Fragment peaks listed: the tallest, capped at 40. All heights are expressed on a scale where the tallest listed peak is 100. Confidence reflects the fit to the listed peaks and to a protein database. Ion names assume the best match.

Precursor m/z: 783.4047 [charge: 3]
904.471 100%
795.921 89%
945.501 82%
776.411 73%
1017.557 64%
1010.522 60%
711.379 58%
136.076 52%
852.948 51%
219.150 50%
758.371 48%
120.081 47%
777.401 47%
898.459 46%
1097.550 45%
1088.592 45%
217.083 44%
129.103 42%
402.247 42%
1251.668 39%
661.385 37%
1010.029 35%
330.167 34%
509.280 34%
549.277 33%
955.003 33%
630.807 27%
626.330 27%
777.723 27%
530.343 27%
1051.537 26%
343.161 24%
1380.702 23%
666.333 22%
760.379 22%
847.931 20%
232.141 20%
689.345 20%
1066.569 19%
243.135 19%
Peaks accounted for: {"Y immonium": 136.076, "b(2)": 217.083, "y(2)": 232.141, "int LE": 243.135, "b(3)": 330.167, "y(4)": 402.247, "y(9)(2+)": 509.280, "y(5)": 530.343, "b(10)(2+)": 549.277, "y(11)(2+)": 626.330, "b(11)(2+)": 630.807, "y(6)": 661.385, "b(12)(2+)": 666.333, "y(19)(3+)": 711.379, "b(7)": 758.371, "y(7)": 776.411, "prec-H2O(3+)": 777.401, "prec-NH3(3+)": 777.723, "y(14)(2+)": 795.921, "y(15)(2+)": 852.948, "y(8)": 904.471, "y(17)(2+)": 945.501, "y(18)(2+)": 1010.029, "y(18)(2+)+i": 1010.522, "y(9)": 1017.557, "y(19)(2+)": 1066.569, "y(10)": 1088.592, "b(10)": 1097.550, "y(11)": 1251.668, "y(12)": 1380.702}
Top hit: TDLEGKNPLEYALQDMKGIGR (confidence 99%)
Elemental formula: C101H166N28O34S
Calculated mass: 2347.1842 Da
Precursor mass error: +3.4 ppm
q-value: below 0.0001
Protein match: Small ribosomal subunit protein uS13 (rps13, Q6LXN1)
Order not shown by the fragments: T1-D2, G5-K6, P8-L9, G18-I19, G20-R21

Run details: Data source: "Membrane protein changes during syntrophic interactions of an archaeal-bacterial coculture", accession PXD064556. Organisms in this study: Nitratidesulfovibrio vulgaris str. Hildenborough and Methanococcus maripaludis S2. Sample details: treatment: monoculture; material: whole cells; medium: CCMA medium, anaerobic, 37 °C; time: stationary phase. Proteins were cut into peptides with trypsin. The measurements used Orbitrap Exploris 480 as the mass spectrometer and HCD for fragmentation.